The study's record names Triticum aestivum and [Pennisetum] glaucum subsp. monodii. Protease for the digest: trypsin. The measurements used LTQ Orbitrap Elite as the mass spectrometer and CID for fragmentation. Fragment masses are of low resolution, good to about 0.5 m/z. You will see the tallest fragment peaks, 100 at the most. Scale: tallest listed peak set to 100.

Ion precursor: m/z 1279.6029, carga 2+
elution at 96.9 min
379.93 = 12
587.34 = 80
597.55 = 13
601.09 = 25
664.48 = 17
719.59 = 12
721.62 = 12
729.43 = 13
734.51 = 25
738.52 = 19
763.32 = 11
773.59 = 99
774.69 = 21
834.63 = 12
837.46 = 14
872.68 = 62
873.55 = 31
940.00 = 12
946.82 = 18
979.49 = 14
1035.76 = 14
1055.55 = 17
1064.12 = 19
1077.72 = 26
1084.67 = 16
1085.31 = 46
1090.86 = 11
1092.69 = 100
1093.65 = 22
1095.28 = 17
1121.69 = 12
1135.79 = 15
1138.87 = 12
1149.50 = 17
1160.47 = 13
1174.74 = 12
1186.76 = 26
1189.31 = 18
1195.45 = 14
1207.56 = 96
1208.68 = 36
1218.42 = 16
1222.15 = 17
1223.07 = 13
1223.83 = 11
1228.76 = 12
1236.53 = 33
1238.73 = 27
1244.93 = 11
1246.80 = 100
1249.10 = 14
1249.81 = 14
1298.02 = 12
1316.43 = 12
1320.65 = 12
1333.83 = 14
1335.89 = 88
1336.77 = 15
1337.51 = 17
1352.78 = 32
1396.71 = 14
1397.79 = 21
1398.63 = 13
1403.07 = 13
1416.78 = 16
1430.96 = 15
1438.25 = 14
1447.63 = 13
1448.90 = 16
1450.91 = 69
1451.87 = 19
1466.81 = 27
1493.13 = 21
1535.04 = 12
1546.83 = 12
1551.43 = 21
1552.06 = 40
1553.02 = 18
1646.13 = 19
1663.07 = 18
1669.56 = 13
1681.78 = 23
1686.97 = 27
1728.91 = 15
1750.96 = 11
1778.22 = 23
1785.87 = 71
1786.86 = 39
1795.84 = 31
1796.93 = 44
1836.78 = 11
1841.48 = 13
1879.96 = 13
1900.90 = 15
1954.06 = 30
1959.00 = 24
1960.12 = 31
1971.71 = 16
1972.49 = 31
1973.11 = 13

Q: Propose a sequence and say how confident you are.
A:
1) LFEPIYDETDGADGYVSVEVSPR, 0.99

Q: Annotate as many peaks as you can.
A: 1092.69 -> y(10); 773.59 -> y(7); 1207.56 -> y(11); 1335.89 -> y(13); 587.34 -> y(5); 1785.87 -> b(16); 1450.91 -> y(14); 872.68 -> y(8); 1085.31 -> y(20)²⁺; 1552.06 -> y(15); 1786.86 -> b(16)+i; 1208.68 -> y(11)+i; 1960.12 -> y(18)+i; 1795.84 -> y(17); 873.55 -> y(8)+i; 1954.06 -> b(18)-H2O; 1686.97 -> b(15); 1466.81 -> b(13); 1959.00 -> y(18); 1093.65 -> y(10)+i; 774.69 -> y(7)+i; 1451.87 -> y(14)+i; 1553.02 -> y(15)+i; 1448.90 -> b(13)-H2O; 1336.77 -> y(13)+i; 1035.76 -> y(9); 1333.83 -> b(12)-H2O; 763.32 -> b(6)

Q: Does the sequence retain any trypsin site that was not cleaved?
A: No.

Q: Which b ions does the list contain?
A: b6, b13, b15 and b16.